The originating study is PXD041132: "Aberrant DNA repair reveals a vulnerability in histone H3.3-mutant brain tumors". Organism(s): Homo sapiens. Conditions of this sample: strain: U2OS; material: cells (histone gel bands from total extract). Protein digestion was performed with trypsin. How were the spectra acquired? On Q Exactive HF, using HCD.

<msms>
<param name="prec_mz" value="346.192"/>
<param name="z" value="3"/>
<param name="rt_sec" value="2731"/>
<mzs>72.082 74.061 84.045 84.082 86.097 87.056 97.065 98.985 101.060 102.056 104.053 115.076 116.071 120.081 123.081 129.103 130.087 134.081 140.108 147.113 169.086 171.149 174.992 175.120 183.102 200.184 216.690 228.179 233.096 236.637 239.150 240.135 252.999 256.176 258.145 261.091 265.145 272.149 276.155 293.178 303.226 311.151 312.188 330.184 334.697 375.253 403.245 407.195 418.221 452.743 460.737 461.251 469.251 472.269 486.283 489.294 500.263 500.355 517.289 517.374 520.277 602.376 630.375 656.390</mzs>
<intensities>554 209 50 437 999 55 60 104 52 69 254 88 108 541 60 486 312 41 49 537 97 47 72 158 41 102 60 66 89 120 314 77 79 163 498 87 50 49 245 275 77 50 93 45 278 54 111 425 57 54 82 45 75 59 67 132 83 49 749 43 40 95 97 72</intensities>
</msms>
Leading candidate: VRFNLMEK [99%]
Mods: none
Molecular formula: C46H77N13O12S
Share of listed intensity explained: 75%
Backbone bonds with an ion: 7 of 7
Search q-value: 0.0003
Protein match: Splicing factor 3B subunit 5 (SF3B5, Q9BWJ5)
Location: 64-71
Order taken from the database: none
Peak identities: Imm-V 72.082; y1++ 74.061; Imm-E-H2O 84.045; Imm-K-NH3 84.082; Imm-L/I 86.097; Imm-N 87.056; Imm-E 102.056; Imm-M 104.053; Imm-F 120.081; y1-H2O+ 129.103; y1-NH3+ 130.087; y1+ 147.113; a2+ 228.179; int. ME-CO 233.096; b2-NH3+ 239.150; b2+ 256.176; y2-H2O+ 258.145; int. ME 261.091; y2+ 276.155; a3+ 375.253; b3+ 403.245; y3+ 407.195; int. RFN 418.221; y7-NH3++ 460.737; y7++ 469.251; a4+ 489.294; b4-NH3+ 500.263; b4+ 517.289; y4+ 520.277; a5+ 602.376; b5+ 630.375